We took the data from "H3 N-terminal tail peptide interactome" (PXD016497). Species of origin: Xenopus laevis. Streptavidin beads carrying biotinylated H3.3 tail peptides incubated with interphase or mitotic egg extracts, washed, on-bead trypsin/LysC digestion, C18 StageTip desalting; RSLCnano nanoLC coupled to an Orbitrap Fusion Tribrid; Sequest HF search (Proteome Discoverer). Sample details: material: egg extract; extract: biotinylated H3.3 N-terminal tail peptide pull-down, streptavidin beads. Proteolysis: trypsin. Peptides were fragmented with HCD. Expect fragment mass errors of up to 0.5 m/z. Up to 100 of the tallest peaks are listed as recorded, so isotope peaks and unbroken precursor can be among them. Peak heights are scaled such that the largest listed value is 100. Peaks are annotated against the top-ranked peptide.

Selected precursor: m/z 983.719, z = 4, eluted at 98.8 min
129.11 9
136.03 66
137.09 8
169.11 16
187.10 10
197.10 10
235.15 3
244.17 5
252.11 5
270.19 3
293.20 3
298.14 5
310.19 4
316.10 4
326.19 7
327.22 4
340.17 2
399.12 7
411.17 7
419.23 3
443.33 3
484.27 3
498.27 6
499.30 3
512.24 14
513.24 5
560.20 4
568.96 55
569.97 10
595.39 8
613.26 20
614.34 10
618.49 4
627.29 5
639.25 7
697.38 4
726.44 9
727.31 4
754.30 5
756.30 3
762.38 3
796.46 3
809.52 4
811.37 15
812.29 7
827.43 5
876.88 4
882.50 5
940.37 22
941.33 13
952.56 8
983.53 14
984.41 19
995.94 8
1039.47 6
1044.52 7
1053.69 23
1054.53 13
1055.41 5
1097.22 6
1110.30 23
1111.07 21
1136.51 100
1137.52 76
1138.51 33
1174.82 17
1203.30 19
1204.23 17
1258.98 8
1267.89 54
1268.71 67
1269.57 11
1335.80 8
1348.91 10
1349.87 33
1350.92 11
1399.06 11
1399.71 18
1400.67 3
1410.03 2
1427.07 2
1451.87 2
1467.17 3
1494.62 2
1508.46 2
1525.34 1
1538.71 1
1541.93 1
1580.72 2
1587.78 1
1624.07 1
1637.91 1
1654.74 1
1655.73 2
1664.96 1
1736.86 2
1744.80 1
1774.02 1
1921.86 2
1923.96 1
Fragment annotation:
y10: 1136.51
y10 M+1: 1137.52
Y immonium: 136.03
y10 2+: 568.96
b24 2+: 1267.89
b21 2+: 1110.30
b20 2+: 1053.69
y8: 940.37
b6: 613.26
b23 2+: 1203.30
b22 2+ or b33 3+: 1174.82
y7: 811.37
b5: 512.24
y8 M+1: 941.33
b26 2+: 1399.06
b25 2+: 1348.91
b6 M+1: 614.34
y1-H2O: 129.11
b19 2+: 995.94
b18 2+: 952.56
b4: 399.12
y3: 411.17
y7 M+1: 812.29
y5: 639.25
b20-H2O 2+: 1044.52
y9: 1039.47
b16 2+: 827.43
y6: 754.30
b5 M+1: 513.24
b3: 252.11
y11 2+: 618.49
b14 2+: 697.38
y2: 310.19
a5: 484.27
y2-NH3: 293.20
b30-H2O 2+: 1580.72
Call: GHGFITPEDGGPDIFLHISDIEGEYVPVEGDEVTYK (high)
Modifications: none
Monoisotopic mass: 3930.8476 Da
Explained intensity: 58%
Bond coverage: 21 of 35
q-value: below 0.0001
Precursor neutral mass: 3930.847 Da
Order taken from the database: G1-G3, P7-I14, F15-L16, H17-I18, E22-G23, E32-V33, Y35-K36